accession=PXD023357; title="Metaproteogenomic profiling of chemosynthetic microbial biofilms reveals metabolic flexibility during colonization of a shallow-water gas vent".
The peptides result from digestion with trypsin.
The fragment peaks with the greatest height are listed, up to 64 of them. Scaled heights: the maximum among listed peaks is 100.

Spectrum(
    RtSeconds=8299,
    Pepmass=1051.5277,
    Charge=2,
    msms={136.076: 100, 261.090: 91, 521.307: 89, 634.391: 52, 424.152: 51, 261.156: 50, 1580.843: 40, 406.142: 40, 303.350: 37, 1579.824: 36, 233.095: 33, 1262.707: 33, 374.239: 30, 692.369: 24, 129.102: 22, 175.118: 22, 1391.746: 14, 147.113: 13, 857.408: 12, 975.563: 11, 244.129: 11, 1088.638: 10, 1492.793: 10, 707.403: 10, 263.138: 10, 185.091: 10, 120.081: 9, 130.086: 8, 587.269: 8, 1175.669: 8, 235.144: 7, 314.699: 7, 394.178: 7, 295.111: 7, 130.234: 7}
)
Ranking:
#1 EMYVSTESSLNNIIFLNK	0.99
Mods: none
Error: +0.3 ppm
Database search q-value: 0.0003
Stretches of unproven order: E1-M2, N11-I13
Ion assignments: 147.113: y1; 261.156: y2; 374.239: y3; 521.307: y4; 634.391: y5; 975.563: y8; 1088.638: y9; 1175.669: y10; 1262.707: y11; 1391.746: y12; 1492.793: y13; 1579.824: y14; 261.090: b2; 424.152: b3; 129.102: y1-H2O; 130.086: y1-NH3; 244.129: y2-NH3; 406.142: b3-H2O; 233.095: a2; 235.144: internal YV-CO; 263.138: internal YV; 295.111: internal MY; 394.178: internal MYV; 120.081: immonium F; 136.076: immonium Y